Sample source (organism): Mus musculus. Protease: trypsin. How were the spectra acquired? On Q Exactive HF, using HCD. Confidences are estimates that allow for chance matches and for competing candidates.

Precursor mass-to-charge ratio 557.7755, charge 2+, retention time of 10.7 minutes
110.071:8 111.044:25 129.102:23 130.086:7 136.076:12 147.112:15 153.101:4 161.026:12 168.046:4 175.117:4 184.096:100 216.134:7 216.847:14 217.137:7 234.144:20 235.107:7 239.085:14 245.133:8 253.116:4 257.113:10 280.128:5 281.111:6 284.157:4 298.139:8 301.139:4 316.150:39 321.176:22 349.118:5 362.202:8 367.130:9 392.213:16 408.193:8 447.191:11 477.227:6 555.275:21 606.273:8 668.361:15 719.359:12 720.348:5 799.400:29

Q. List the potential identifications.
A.
1) SK(+100.02)MIYASSK 0.99

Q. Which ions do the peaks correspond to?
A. 316.150 b2, 799.400 y7, 129.102 y1-H2O, 321.176 y3, 555.275 y5, 234.144 y2, 392.213 y4, 668.361 y6, 147.112 y1, 136.076 Y immonium, 447.191 b3, 298.139 b2-H2O, 245.133 internal MI, 408.193 internal MIY, 217.137 internal MI-CO, 130.086 y1-NH3, 235.107 internal YA, 216.134 y2-H2O